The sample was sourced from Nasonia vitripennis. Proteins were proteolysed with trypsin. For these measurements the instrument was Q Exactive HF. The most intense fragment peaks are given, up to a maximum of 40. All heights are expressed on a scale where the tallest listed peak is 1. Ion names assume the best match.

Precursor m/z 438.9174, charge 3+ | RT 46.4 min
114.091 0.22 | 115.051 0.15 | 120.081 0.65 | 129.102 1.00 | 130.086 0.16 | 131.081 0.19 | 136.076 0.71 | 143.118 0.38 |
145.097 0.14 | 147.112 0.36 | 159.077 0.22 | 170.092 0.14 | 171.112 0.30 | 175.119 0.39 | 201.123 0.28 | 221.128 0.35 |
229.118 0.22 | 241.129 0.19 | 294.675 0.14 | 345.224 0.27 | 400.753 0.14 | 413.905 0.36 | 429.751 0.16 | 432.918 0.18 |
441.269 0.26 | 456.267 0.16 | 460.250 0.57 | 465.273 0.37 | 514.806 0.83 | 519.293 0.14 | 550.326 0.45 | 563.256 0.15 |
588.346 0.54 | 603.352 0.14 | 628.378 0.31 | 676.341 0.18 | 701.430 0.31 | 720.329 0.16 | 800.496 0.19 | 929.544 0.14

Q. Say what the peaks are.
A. b2 = 115.051, y1 = 175.119, y5++ = 294.675, y3 = 345.224, y7++ = 400.753, parent-H2O+++ = 432.918, int(VEVI) = 441.269, y8-H2O++ = 456.267, y4 = 460.250, y8++ = 465.273, y9++ = 514.806, y10++ = 550.326, y5 = 588.346, y6 = 701.430, y7 = 800.496, y8 = 929.544

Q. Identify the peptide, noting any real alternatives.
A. GGTAVEVIKDAVR
Est. probability: 0.99

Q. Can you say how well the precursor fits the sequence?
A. Computed m/z 438.9174, giving 0.0 ppm error.

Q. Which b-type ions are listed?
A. b2.